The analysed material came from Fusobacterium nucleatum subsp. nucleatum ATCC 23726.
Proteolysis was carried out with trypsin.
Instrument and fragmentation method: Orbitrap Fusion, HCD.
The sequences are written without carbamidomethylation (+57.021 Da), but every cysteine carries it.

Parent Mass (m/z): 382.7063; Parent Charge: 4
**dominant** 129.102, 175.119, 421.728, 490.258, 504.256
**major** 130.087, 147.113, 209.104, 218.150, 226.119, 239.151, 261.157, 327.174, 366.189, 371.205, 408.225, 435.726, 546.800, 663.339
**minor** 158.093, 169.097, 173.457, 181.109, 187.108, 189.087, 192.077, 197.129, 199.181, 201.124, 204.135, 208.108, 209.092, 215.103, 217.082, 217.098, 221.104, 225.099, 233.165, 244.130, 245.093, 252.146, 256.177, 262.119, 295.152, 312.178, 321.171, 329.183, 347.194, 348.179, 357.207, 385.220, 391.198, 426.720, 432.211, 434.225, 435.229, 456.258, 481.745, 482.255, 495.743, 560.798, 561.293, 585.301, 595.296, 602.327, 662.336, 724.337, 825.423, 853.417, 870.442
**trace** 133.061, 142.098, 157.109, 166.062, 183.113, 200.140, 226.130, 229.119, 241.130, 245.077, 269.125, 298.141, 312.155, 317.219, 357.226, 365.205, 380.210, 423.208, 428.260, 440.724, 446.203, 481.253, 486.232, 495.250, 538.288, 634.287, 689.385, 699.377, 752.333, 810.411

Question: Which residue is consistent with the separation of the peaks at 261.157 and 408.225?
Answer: The match is phenylalanine (F): gap 147.068, residue mass 147.068.

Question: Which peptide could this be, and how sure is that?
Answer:
- VREAEREHIFNK: confident, 99%

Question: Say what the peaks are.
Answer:
504.256  b8^2+
129.102  y1-H2O
371.205  b6^2+
435.726  b7^2+
147.113  y1
130.087  y1-NH3
408.225  y3
239.151  b2-NH3
261.157  y2
244.130  y2-NH3
585.301  b5
853.417  b7-NH3
256.177  b2
870.442  b7
495.743  b8-NH3^2+
560.798  b9^2+
321.171  y5-NH3^2+
385.220  b3
456.258  b4
426.720  b7-H2O^2+
391.198  y3-NH3
423.208  internal REH
486.232  internal REAE
357.226  a3
495.250  b8-H2O^2+
428.260  a4

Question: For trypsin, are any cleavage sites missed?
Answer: n = 2; after R2 and R6.

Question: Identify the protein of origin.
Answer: Transcription termination/antitermination protein NusA (nusA, D5RDJ3), residues 124 to 135.